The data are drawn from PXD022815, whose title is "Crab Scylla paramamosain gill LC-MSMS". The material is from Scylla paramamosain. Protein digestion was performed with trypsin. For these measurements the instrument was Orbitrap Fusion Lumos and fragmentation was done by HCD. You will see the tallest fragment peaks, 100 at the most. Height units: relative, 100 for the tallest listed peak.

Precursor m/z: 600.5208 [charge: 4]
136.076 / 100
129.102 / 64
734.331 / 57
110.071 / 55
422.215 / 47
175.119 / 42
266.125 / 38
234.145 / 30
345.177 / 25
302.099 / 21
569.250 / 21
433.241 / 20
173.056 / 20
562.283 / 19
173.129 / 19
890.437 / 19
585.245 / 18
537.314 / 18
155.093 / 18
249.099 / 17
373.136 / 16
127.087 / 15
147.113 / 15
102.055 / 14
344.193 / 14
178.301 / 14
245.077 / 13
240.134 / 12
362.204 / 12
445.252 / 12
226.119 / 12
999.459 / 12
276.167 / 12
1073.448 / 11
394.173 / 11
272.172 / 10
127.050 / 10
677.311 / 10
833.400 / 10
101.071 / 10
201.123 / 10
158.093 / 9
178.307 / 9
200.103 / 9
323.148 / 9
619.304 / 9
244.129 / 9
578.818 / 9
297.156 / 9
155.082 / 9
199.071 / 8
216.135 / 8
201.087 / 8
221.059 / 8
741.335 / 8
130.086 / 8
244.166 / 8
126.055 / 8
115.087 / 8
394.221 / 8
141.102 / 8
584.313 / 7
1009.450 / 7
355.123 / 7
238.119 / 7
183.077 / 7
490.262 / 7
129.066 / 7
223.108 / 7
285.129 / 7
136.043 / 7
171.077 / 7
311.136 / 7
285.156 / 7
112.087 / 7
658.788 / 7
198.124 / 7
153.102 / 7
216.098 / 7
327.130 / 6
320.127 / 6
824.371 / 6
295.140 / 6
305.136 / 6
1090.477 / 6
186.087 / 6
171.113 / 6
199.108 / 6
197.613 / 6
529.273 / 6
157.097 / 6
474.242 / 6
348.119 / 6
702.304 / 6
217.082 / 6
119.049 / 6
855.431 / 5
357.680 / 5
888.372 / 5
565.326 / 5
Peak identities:
- 147.11: y1 +K
- 234.15: y2 +S
- 362.20: y3 +Q
- 433.24: y4 +A
- 562.28: y5 +E
- 677.31: y6 +D
- 734.33: y7 +G
- 833.40: y8 +V
- 266.13: b2 +HQ
- 323.15: b3 +G
- 422.22: b4 +V
- 585.25: b5 +M(diox)
- 741.34: b7 +VG
- 888.37: b8 +M(ox)
- 1073.45: b10 +GQ
- 658.79: b12(2+) +KD
- 702.30: b13(2+) +S
- 129.10: y1-H2O
- 130.09: y1-NH3
- 216.14: y2-H2O
- 344.19: y3-H2O
- 345.18: y3-NH3
- 249.10: b2-NH3
- 305.14: b3-H2O
- 1009.45: b10-CH4SO
- 824.37: b15-H2O(2+)
- 394.22: a4
- 157.10: GV internal
- 158.09: QG-CO internal
- 173.06: GD internal
- 183.08: EA-H2O internal
- 186.09: QG internal
- 200.10: AQ internal
- 201.09: EA internal
- 216.10: QS internal
- 217.08: DE-CO internal
- 244.13: KD internal
- 245.08: DE internal
- 285.16: QGV internal
- 302.10: GDE internal
- 320.13: GVM(diox) internal
- 373.14: GDEA internal
- 101.07: imm. Q
- 102.06: imm. E
- 110.07: imm. H
- 136.08: imm. Y
Proposed sequence: HQGVM(diox)VGM(ox)GQKDSYVGDEAQSK 0.90
Modifications: dioxidation on M5 and oxidation on M8
Calculated mass: 2398.0529 Da
Mass error: +0.5 ppm
Stretches of unproven order: H1-Q2, V6-G7, G9-Q10, K11-D12